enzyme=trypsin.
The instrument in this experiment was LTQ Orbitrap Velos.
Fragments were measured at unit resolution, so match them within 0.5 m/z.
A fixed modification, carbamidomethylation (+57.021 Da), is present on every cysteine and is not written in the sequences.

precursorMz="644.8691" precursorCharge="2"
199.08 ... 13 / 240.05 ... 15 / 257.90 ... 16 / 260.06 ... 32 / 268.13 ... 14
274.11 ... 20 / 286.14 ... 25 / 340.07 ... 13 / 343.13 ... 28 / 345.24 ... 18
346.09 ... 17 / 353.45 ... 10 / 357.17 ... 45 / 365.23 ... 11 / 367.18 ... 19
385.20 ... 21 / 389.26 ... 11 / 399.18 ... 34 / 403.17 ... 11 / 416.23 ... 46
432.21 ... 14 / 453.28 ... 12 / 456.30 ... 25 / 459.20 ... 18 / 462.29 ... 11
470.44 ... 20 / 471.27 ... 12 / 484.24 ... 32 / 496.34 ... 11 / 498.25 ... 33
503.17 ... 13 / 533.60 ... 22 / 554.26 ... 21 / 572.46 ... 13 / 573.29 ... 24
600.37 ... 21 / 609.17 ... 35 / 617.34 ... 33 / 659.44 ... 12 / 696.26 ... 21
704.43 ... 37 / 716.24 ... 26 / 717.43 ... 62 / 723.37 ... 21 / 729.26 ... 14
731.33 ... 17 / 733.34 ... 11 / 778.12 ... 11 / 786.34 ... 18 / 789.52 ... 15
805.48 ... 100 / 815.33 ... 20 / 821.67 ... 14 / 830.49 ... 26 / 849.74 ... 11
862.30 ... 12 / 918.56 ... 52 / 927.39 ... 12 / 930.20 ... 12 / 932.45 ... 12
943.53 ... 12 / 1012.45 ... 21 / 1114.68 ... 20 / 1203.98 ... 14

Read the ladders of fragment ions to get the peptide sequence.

Given a precursor m/z of 644.8691 and a charge of 2+, the neutral mass equals 1287.724 Da.

Reading the y ions from the C-terminus, with water plus a proton (19.018) as the start:
y2 274.11: +255.09 = maybe R + V; order not shown
y3 345.24: +71.13 = A
y4 432.21: +86.97 = S
y6 617.34: +185.13 = maybe A + N, or G + K/Q; order not shown
y7 704.43: +87.09 = S
y8 805.48: +101.05 = T
y9 918.56: +113.08 = L/I
Difference between MH+ and the last y ion: 370.17 = an unread stretch

Beginning at a proton (1.007), read the b ions from the N-terminus:
b? 484.24: +483.23 = an unread stretch
b? 786.34: +302.10 = an unread stretch
b? 1114.68: +328.34 = an unread stretch
Last b ion to MH+ minus water: 156.04 = R

Across the two ladders, b 786.34 to the complement of y 617.34: 113.94 = N
Across the two ladders, b 786.34 to the complement of y 432.21: 71.19 = A
Across the two ladders, b 1114.68 to the complement of y 274.11: 99.05 = V

What the steps support is <gap 370.17>LTSNASAVR; they leave the rest open. Any L could be I.

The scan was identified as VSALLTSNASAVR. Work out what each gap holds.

370.17: VSAL, 370.222 by calculation
Peptide mass: 1287.715 Da (calculated).

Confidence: 0.99
Fragment matches: {"274.11": "y2+", "345.24": "y3+", "432.21": "y4+", "456.30": "a5+", "484.24": "b5+", "600.37": "y6-NH3+", "617.34": "y6+", "704.43": "y7+", "786.34": "b8+", "805.48": "y8+", "918.56": "y9+", "1114.68": "b12+"}